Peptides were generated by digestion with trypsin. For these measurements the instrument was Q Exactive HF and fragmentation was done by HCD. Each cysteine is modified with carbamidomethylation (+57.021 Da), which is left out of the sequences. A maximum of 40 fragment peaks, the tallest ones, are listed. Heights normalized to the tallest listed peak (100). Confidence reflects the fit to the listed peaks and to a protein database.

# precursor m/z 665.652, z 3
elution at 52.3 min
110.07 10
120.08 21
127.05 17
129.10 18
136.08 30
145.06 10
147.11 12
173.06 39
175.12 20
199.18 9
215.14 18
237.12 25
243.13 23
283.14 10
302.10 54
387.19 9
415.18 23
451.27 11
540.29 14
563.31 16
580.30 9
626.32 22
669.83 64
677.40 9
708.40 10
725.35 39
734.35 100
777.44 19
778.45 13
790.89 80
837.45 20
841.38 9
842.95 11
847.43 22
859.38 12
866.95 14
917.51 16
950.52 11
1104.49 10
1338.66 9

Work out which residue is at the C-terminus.
Arginine (R).

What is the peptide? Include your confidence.
GDELLESGDELEKELYR
Confidence: 90%

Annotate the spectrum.
136.08 is Y immonium | 145.06 is a2 | 173.06 is b2 | 175.12 is y1 | 215.14 is int(EL-CO) | 243.13 is int(EL) | 302.10 is b3 | 387.19 is a4 | 415.18 is b4 | 451.27 is y3 | 540.29 is y8++ | 580.30 is y4 | 626.32 is y10++ | 669.83 is y11++ | 708.40 is y5 | 725.35 is y12-H2O++ | 734.35 is y12++ | 790.89 is y13++ | 837.45 is y6 | 847.43 is y14++ | 950.52 is y7 | 1338.66 is y11

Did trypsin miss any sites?
1 missed, following K13.